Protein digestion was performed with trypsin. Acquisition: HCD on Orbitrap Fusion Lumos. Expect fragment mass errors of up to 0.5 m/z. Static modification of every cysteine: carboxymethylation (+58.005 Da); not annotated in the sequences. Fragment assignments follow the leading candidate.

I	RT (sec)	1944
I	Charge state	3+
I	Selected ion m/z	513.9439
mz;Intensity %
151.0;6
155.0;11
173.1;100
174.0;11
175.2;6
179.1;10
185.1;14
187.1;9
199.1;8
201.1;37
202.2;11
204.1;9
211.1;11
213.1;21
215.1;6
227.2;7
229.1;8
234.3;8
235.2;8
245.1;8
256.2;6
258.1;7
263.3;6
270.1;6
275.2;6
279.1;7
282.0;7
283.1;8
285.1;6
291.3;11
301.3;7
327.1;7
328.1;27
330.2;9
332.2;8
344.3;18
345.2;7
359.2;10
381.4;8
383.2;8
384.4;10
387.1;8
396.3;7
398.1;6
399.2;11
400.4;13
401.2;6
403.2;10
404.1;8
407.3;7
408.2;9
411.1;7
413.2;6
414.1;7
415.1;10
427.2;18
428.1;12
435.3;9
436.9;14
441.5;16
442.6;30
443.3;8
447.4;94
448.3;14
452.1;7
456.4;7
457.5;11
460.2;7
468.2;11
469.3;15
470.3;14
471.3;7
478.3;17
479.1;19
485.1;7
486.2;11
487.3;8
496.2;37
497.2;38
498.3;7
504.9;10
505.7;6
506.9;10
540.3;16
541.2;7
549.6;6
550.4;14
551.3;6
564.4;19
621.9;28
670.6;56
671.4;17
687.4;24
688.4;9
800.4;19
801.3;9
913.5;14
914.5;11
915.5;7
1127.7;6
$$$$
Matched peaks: 204.1 = y2, 275.2 = y3, 332.2 = y4, 403.2 = y5, 550.4 = y6, 687.4 = y7, 344.3 = y7(2+), 800.4 = y8, 913.5 = y9, 457.5 = y9(2+), 506.9 = y10(2+), 1127.7 = y11, 564.4 = y11(2+), 621.9 = y12(2+), 415.1 = y12(3+), 670.6 = y13(2+), 447.4 = y13(3+), 201.1 = b2, 413.2 = b4, 427.2 = b8(2+), 496.2 = b9(2+), 187.1 = y2-17, 173.1 = a2, 551.3 = y6 iso1, 688.4 = y7 iso1, 801.3 = y8 iso1
Assignment: SLPDDVLLHFAGAGK [0.99]
Monoisotopic mass: 1538.8093 Da | Matched intensity: 44% | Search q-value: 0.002 | Precursor neutral mass: 1538.810 Da | Termini: one end was not made by the enzyme